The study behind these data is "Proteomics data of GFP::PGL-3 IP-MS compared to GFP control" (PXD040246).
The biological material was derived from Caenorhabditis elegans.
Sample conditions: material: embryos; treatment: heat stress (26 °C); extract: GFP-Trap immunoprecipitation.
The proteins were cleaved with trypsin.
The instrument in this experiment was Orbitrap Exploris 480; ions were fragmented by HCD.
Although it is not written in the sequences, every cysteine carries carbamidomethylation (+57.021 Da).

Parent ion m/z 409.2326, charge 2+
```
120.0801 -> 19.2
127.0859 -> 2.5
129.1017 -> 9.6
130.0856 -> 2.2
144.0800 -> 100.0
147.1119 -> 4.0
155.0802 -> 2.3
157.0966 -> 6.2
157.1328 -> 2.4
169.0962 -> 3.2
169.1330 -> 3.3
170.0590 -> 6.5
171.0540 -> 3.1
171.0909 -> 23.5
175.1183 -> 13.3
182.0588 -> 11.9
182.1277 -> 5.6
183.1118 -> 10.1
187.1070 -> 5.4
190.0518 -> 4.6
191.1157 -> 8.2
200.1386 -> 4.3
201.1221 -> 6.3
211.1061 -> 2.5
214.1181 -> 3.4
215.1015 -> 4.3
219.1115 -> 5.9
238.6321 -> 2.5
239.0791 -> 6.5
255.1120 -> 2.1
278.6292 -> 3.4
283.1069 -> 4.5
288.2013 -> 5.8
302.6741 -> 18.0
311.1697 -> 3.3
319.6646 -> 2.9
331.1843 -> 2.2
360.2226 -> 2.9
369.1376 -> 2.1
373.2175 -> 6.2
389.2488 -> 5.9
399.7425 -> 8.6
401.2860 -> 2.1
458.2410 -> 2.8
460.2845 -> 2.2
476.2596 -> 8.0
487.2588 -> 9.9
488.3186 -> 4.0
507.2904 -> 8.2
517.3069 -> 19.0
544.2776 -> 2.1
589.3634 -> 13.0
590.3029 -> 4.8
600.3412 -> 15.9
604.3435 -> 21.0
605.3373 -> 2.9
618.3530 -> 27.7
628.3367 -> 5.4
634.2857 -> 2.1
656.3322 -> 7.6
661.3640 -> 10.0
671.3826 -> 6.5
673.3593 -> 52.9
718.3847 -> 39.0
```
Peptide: VGGPFGGVK 99%
PTMs: none; Elemental formula: C38H60N10O10; Monoisotopic mass: 816.4494 Da; Error: +1.5 ppm; Intensity explained: 25%; Bond coverage: 6 of 8; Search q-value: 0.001; Order not fixed by the main ion series: G6-V8
Matched peaks: 120.0801 [imm(F)] | 129.1017 [a2] | 130.0856 [y1-NH3] | 147.1119 [y1] | 157.0966 [b2] | 214.1181 [b3] | 302.6741 [y6++] | 311.1697 [b4] | 331.1843 [y7++] | 360.2226 [y4] | 458.2410 [b5] | 507.2904 [y5] | 604.3435 [y6] | 661.3640 [y7] | 718.3847 [y8]